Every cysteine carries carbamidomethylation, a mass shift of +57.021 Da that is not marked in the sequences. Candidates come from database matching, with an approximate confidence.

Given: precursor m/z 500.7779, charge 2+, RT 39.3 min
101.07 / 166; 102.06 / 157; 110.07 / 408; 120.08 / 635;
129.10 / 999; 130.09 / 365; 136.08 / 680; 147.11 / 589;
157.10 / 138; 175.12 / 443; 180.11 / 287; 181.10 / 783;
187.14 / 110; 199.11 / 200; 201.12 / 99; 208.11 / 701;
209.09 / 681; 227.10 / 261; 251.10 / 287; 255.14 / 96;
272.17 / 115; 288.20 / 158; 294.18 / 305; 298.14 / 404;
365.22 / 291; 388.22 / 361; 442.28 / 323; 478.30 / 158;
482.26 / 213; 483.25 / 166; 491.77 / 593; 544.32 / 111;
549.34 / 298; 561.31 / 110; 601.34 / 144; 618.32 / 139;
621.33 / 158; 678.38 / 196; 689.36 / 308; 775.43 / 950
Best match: QPPEALAFK
Match confidence: very strong, 99%
Modifications: none
Chemical formula: C47H73N11O13
Error: +2.3 ppm
Backbone bonds with an ion: 7 of 8
Protein match: Left-right determination factor 1 (LEFTY1, O75610)
Protein's organism: Homo sapiens
Order not fixed by the main ion series: Q1-P2
Identified fragments: 147.11 y1; 294.18 y2; 365.22 y3; 478.30 y4; 549.34 y5; 678.38 y6; 775.43 y7; 388.22 y7 2+; 129.10 y1-H2O; 130.09 y1-NH3; 208.11 b2-H2O; 209.09 b2-NH3; 618.32 b6-H2O; 689.36 b7-H2O; 101.07 a1; 491.77 parent-H2O 2+; 199.11 internal-PE-CO; 227.10 internal-PE; 298.14 internal-PEA; 482.26 internal-PEALA; 102.06 imm. E; 120.08 imm. F

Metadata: Species of origin: Homo sapiens. Experimental condition: material: ejaculated spermatozoa. Peptides were produced with trypsin as the protease. The fragmentation method was HCD.